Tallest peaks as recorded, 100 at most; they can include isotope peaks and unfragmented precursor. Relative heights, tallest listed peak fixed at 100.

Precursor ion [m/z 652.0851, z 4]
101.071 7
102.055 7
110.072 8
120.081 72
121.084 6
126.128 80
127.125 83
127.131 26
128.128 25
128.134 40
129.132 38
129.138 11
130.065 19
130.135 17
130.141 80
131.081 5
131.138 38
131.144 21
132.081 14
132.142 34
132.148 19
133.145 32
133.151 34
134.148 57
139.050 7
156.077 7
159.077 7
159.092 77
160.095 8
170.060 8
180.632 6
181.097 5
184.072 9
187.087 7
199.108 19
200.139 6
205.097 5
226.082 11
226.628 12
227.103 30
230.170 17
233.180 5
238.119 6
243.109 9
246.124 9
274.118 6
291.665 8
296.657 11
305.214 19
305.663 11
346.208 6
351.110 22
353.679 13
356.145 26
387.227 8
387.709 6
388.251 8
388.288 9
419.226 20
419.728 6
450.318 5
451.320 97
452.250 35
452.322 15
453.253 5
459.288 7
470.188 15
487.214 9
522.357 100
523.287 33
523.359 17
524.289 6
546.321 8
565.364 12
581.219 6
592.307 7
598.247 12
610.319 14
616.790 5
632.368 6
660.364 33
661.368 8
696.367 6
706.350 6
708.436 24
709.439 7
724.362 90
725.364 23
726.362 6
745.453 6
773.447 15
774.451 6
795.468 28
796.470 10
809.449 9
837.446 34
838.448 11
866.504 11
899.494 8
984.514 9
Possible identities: {"[TMTpro]-M[Oxidation]ASNIFGTPEENQASWAK[TMTpro]": "99%"}
Chemical formula: C102[13C]14H179N25[15N]4O36S | Matched intensity: 85% | Backbone bonds with an ion: 11 of 17 | From protein: Jupiter microtubule associated homolog 1 (JPT1, Q9UK76) | Position in protein: 47-64 | Protein's organism: Homo sapiens | Stretches of unproven order: G7-Q13
Identified fragments:
522.36,y2
451.32,y1
724.36,b4
127.13,tag reporter
126.13,tag reporter
130.14,tag reporter
159.09,W immonium
120.08,F immonium
134.15,tag reporter
128.13,tag reporter
129.13,tag reporter
131.14,tag reporter
452.25,b1
837.45,b5
133.15,tag reporter
132.14,tag reporter
660.36,b4-CH4SO
523.29,b2
133.15,tag reporter
227.10,internal PE
795.47,y4
127.13,tag reporter
356.15,internal PEE
128.13,tag reporter
708.44,y3
725.36,b4 M+1
131.14,tag reporter
419.23,internal IFGT
199.11,internal TP
305.21,cleaved tag
132.15,tag reporter
523.36,y2 M+1
130.14,tag reporter
470.19,internal PEEN
773.45,b5-CH4SO
452.32,y1 M+1
610.32,b3
598.25,internal PEENQ
866.50,y5
129.14,tag reporter
838.45,b5 M+1
796.47,y4 M+1
984.51,b6
246.12,internal SW-CO
243.11,internal NQ
809.45,a5
546.32,b3-CH4SO
160.10,W immonium M+1
661.37,b4-CH4SO M+1
459.29,b2-CH4SO
102.06,E immonium
592.31,b3-H2O
101.07,Q immonium
709.44,y3 M+1
159.08,internal AS
726.36,b4 M+2
696.37,a4
346.21,y3-NH3^2
706.35,b4-H2O
274.12,internal SW
774.45,b5-CH4SO M+1
524.29,b2 M+1
121.08,F immonium M+1
181.10,internal TP-H2O
205.10,internal FG
453.25,b1 M+1
131.08,internal AS-CO

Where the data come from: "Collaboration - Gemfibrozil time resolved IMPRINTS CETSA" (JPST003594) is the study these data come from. The sample is from Homo sapiens. Conditions of this sample: strain: PC3; fraction: 12. Enzyme: trypsin. Fragmentation by HCD; spectra measured on Q Exactive.